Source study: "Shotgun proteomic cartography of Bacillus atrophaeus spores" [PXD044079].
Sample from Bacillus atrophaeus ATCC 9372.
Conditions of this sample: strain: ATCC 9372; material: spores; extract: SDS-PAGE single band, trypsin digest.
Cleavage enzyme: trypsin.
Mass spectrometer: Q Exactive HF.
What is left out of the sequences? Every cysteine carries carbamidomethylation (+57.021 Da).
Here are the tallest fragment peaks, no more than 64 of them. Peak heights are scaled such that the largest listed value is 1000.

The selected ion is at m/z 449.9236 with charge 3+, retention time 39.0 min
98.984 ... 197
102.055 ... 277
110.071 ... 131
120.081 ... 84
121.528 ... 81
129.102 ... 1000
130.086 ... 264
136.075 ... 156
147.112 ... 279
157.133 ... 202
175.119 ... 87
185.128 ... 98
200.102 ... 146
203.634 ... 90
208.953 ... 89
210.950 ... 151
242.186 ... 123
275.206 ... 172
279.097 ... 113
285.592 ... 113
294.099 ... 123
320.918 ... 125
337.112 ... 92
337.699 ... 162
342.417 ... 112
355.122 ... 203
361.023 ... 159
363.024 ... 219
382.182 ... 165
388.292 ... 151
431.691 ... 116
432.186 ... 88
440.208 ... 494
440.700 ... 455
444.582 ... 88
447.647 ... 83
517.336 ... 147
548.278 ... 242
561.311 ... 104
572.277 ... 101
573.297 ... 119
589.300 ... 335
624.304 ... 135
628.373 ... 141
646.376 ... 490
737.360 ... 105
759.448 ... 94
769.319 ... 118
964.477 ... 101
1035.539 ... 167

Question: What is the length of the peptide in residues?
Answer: The peptide has 11 residues.

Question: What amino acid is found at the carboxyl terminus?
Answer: Lysine, i.e. K.

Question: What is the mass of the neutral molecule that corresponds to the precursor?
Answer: In daltons, 1346.749, from (m/z − 1.00728) × 3.

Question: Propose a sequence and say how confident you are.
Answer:
1) KIAM[+15.9949]EIEELKK [0.99]

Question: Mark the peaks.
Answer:
y1	147.112
y2	275.206
y3	388.292
y4	517.336
y5	646.376
y8	1035.539
b2	242.186
b5	589.300
y1-H2O	129.102
y1-NH3	130.086
y5-H2O	628.373
b5-NH3	572.277
immonium E	102.055

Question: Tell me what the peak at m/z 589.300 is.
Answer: At m/z 589.300: b5, corresponding to the first 5 residues (KIAME), charge 1+.

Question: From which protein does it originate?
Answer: Cell-division initiation protein (BATR1942_05505, A0ABN3Z7L6), residues 113 to 123.

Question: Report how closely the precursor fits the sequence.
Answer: Calculated m/z: 449.9233; error: +0.8 ppm.